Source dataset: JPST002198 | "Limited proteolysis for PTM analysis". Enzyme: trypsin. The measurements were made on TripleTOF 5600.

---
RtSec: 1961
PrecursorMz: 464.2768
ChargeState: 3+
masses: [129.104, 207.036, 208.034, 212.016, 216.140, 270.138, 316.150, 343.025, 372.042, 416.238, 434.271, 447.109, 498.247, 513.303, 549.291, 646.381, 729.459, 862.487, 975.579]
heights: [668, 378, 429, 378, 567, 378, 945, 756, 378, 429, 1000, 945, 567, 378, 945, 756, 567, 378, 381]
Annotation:
316.15: LDS internal
549.29: y5
646.38: y12++
129.10: y1-H2O
729.46: b7
975.58: y9
862.49: y8
Proposed sequence: VSTKLTVLDSLSK, probability 0.90
Modifications: none
Calculated mass: 1389.8079 Da
Mass error: +0.5 ppm
Explained intensity: 41%
Backbone bonds with an ion: 5 of 12
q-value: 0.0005
Source protein: Phosphoglycerate kinase (pgk, Q8XD03)
Location: 194-206
Organism: Escherichia coli
Observed mass: 1389.809 Da
Order taken from the database: S2-K4, T6-V7, D9-K13